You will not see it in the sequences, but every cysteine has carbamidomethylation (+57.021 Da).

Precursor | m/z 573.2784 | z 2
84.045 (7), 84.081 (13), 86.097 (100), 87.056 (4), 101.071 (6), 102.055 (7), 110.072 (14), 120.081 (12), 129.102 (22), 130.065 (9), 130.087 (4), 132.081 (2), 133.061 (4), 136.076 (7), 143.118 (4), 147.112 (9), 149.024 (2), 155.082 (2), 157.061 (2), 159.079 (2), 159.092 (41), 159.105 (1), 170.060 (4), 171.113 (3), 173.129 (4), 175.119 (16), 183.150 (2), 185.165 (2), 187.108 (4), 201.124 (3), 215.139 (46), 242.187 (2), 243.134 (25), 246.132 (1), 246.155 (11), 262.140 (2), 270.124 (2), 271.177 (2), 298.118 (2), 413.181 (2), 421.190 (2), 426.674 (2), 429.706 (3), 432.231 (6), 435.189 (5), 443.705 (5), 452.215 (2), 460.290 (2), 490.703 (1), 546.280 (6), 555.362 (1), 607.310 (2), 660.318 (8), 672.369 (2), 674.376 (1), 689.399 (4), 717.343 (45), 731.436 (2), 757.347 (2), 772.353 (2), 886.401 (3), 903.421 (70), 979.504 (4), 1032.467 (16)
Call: IEWGNNWAR
Probability: 0.99
Not ruled out: none
Mods: none
Calculated mass: 1144.5414 Da
Source protein: Protein NipSnap homolog 1 (NIPSNAP1, Q9BPW8)
Protein's organism: Homo sapiens
Precursor neutral mass: 1144.542 Da
Identified fragments: 175.119 [y1 +R], 246.155 [y2 +A], 432.231 [y3 +W], 546.280 [y4 +N], 660.318 [y5 +N], 717.343 [y6 +G], 903.421 [y7 +W], 452.215 [y7^2], 1032.467 [y8 +E], 243.134 [b2 +IE], 886.401 [y7-17], 443.705 [y7-17^2], 215.139 [a2], 84.045 [immonium E-18], 86.097 [immonium L/I], 87.056 [immonium N], 102.055 [immonium E], 159.092 [immonium W]

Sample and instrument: The sample was prepared from Homo sapiens. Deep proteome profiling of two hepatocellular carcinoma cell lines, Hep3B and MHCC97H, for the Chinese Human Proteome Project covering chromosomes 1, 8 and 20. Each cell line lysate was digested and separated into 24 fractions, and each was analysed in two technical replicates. Sample details: run type: fraction series; strain: Hep3B; material: cells; health: hepatocellular carcinoma; method: Q Exactive, data-dependent LC-MS/MS; fraction: fraction 10. Fragmentation method: HCD.